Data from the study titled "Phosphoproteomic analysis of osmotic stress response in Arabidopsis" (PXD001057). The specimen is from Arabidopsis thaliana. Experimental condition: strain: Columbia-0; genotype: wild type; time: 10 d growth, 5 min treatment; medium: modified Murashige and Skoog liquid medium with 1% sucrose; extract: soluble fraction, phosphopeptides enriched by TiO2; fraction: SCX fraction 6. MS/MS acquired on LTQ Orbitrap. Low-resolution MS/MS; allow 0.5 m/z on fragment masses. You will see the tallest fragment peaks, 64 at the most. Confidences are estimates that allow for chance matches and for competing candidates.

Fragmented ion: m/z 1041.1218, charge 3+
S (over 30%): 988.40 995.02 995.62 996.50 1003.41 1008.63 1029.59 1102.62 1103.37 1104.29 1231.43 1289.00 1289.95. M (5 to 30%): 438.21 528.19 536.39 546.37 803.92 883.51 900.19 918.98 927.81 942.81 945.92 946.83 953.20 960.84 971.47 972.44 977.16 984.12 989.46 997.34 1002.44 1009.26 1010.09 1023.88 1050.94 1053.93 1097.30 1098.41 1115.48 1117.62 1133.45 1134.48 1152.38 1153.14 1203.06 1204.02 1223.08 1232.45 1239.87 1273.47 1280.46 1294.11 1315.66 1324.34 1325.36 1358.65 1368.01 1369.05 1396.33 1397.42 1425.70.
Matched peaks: 438.21 y4-H3PO4; 528.19 b7-NH3; 536.39 y4; 883.51 y25+++; 945.92 b21-H2O++ or y18-H3PO4++; 971.47 y8; 972.44 y8 M+1; 995.02 y18++; 1003.41 y30+++; 1008.63 p-H3PO4+++; 1103.37 y20++; 1133.45 b13; 1152.38 y21++; 1203.06 y22++; 1231.43 y23++; 1289.00 y24++; 1368.01 y26++; 1425.70 b29++
Candidate: NGASGSAN[Deamidated]GTVSQ[Deamidated]PSAQGSFTELPSHNPS[Phospho]PR
Chance of being right: 0.35
Close rivals: N[Deamidated]GASGSAN[Deamidated]GTVSQPSAQGSFTELPSHNPS[Phospho]PR (0.25); NGASGSAN[Deamidated]GTVSQPSAQGSFTELPSHN[Deamidated]PS[Phospho]PR (0.10); N[Deamidated]GASGSANGTVSQ[Deamidated]PSAQGSFTELPSHNPS[Phospho]PR (0.10); something else (0.20)
The peaks do not settle the modification site.
Neutral mass: 3120.344 Da